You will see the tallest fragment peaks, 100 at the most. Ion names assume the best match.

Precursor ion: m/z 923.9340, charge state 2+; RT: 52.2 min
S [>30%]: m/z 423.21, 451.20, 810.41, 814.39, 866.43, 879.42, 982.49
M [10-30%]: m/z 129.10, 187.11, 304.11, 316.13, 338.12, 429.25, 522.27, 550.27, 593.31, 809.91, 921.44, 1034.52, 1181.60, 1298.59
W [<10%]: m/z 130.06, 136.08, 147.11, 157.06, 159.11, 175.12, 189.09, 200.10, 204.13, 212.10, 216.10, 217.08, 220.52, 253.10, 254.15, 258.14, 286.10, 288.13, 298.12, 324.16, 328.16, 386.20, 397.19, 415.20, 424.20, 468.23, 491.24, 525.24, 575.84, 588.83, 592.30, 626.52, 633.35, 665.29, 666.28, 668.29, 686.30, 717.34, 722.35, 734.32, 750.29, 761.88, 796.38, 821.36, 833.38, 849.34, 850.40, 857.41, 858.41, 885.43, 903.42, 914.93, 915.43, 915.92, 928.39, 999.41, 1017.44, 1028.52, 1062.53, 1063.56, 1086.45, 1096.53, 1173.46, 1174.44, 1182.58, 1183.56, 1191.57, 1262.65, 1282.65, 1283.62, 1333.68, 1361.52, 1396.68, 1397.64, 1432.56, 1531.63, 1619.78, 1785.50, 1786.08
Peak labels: [(129.10, "y1-H2O"), (921.44, "y9"), (1034.52, "y10"), (304.11, "b3"), (1181.60, "y11"), (187.11, "y2-NH3"), (593.31, "y6"), (915.43, "precursor-NH3²⁺"), (204.13, "y2"), (147.11, "y1"), (914.93, "precursor-H2O²⁺"), (286.10, "b3-H2O"), (850.40, "y8"), (1282.65, "y12"), (189.09, "b2"), (833.38, "y8-NH3"), (666.28, "b6"), (903.42, "y9-H2O"), (722.35, "y7"), (1396.68, "y13")]
Proposed sequence: TSDFNTFLAQEGCTKGK
Probability: 0.90
Modified residues: none; Chemical formula: C79H123N21O28S; Error: -1.8 ppm; Share of listed intensity explained: 16%; Cleavages seen: 12 of 16; Taxon: Homo sapiens; Neutral mass: 1845.853 Da; Order not shown by the fragments: T1-S2, G12-K15

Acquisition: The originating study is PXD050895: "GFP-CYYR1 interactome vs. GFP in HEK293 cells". The sample is from Homo sapiens. The sample: strain: HEK293; material: cell lysate; extract: GFP-Trap affinity pull-down. The peptides come from proteins digested with trypsin. Fragmentation: HCD; instrument: Q Exactive HF-X.